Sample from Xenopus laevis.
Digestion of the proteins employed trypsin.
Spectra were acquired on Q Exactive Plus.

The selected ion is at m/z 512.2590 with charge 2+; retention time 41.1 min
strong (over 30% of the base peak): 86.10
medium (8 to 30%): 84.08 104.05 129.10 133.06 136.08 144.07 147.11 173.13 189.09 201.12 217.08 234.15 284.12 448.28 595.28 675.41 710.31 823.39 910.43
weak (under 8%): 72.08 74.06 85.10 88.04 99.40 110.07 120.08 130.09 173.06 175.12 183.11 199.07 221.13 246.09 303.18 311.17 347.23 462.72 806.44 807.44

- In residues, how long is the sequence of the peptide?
  It contains 9 residues.

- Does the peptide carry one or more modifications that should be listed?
  No.

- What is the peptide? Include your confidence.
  {"ISLDYEAGR": "high, 99%"}

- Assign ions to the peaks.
  175.12 y1 +R, 303.18 y3 +AG, 595.28 y5 +YE, 710.31 y6 +D, 823.39 y7 +L, 910.43 y8 +S, 201.12 b2 +IS, 183.11 b2-18, 173.13 a2, 86.10 imm L/I, 88.04 imm D, 136.08 imm Y

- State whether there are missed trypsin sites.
  No site was missed.

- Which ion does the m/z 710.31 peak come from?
  It is y6 at m/z 710.31: the last 6 residues (DYEAGR), charge 1+.

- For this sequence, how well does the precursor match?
  The mass error is +0.2 ppm, as the calculated m/z is 512.2589.